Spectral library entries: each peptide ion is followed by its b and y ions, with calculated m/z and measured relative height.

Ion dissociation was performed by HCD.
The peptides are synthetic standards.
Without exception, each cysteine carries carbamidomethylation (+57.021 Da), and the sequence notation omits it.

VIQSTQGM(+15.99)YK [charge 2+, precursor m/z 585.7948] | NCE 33
830.371 = 1.00 y(7) | 514.233 = 0.65 y(4) | 958.430 = 0.64 y(8) | 213.160 = 0.52 b(2) | 743.339 = 0.43 y(6)
310.176 = 0.28 y(2) | 642.292 = 0.26 y(5) | 147.113 = 0.16 y(1) | 341.218 = 0.16 b(3) | 457.212 = 0.16 y(3)
1071.514 = 0.07 y(9) | 479.719 = 0.04 y(8)(2+) | 372.173 = 0.03 y(6)(2+) | 428.250 = 0.02 b(4)

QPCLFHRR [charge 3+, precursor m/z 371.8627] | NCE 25
444.735 = 1.00 y(6)(2+) | 364.719 = 0.67 y(5)(2+) | 308.177 = 0.51 y(4)(2+) | 493.261 = 0.23 y(7)(2+) | 175.119 = 0.16 y(1)
234.643 = 0.16 y(3)(2+) | 470.235 = 0.05 b(7)(2+) | 166.114 = 0.03 y(2)(2+) | 331.220 = 0.02 y(2) | 468.279 = 0.02 y(3)

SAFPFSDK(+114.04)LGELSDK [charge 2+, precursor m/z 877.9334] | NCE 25
725.365 = 1.00 y(12)(2+) | 798.899 = 0.32 y(13)(2+) | 1449.722 = 0.16 y(12) | 1205.601 = 0.08 y(10) | 648.320 = 0.06 y(6)
306.145 = 0.05 b(3) | 349.172 = 0.04 y(3) | 462.256 = 0.04 y(4) | 1003.542 = 0.04 y(8) | 1352.669 = 0.04 y(11)
761.404 = 0.03 y(7) | 1118.569 = 0.03 y(9) | 147.113 = 0.02 y(1) | 159.076 = 0.02 b(2) | 403.198 = 0.02 b(4)
1107.547 = 0.02 b(9) | 262.140 = 0.01 y(2) | 591.298 = 0.01 y(5) | 676.838 = 0.01 y(11)(2+) | 752.325 = 0.01 b(7)
834.417 = 0.01 y(14)(2+) | 994.463 = 0.01 b(8) | 1293.611 = 0.01 b(11) | 1406.695 = 0.01 b(12)

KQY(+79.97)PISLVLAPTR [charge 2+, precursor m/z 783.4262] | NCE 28
1066.662 = 1.00 y(10) | 373.219 = 0.59 y(3) | 444.257 = 0.49 y(4) | 1309.692 = 0.45 y(11) | 500.190 = 0.43 b(3)
557.341 = 0.33 y(5) | 1193.633 = 0.29 b(10) | 656.409 = 0.27 y(6) | 719.379 = 0.24 y(12)(2+) | 856.525 = 0.24 y(8)
1122.596 = 0.19 b(9) | 769.493 = 0.15 y(7) | 1009.512 = 0.12 b(8) | 175.119 = 0.10 y(1) | 257.161 = 0.09 b(2)
910.443 = 0.08 b(7) | 655.349 = 0.05 y(11)(2+) | 969.609 = 0.05 y(9) | 533.835 = 0.02 y(10)(2+) | 276.167 = 0.01 y(2)

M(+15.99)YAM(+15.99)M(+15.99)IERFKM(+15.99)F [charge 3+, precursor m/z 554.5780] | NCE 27
676.314 = 1.00 y(10)(2+) | 757.846 = 0.40 y(11)(2+) | 640.795 = 0.32 y(9)(2+) | 166.086 = 0.21 y(1) | 313.122 = 0.19 y(2)
311.106 = 0.17 b(2) | 567.278 = 0.15 y(8)(2+) | 382.143 = 0.11 b(3) | 493.760 = 0.09 y(7)(2+) | 675.306 = 0.09 b(10)(2+)
372.697 = 0.06 y(5)(2+) | 873.429 = 0.06 y(6) | 986.513 = 0.06 y(7) | 437.218 = 0.04 y(6)(2+) | 441.217 = 0.04 y(3)